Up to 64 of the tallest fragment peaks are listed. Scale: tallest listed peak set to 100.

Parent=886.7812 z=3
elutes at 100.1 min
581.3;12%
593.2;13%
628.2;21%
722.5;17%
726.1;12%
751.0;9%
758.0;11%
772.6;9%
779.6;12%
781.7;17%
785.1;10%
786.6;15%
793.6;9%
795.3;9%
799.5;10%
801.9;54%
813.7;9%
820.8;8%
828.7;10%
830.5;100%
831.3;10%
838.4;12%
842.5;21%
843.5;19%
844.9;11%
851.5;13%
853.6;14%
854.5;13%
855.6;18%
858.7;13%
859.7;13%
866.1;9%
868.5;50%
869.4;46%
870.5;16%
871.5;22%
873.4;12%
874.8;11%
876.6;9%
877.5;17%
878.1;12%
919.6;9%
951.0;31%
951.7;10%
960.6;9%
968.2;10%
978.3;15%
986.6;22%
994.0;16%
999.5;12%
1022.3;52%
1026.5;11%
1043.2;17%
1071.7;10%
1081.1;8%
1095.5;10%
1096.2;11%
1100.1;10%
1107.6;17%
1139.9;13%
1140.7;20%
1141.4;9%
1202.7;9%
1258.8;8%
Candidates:
* GTDNEVAALQPPVVQLH(+57.02)EGNPYPR 25%
* GTDNEVAALQPPVVQLHE(+57.02)GNPYPR 10%
The peaks do not settle the modification site.
Neutral mass: 2657.322 Da
Assignments (first sequence):
  830.5 y(14)++
  1022.3 y(18)++
  951.0 y(16)++
  871.5 b(9)
  986.6 y(17)++
  999.5 b(10)
  1026.5 y(8)
  1071.7 y(19)++

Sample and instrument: The sample analysed here came from Canis lupus familiaris. The sample: strain: MDCK; material: extracellular vesicles from conditioned medium; medium: MEM with 5% exosome-depleted FBS; extract: ultracentrifugation pellet, tryptic digest. enzyme=trypsin. The mass spectrometer used for acquisition was LTQ Orbitrap Elite. Fragment tolerance: 0.5 m/z.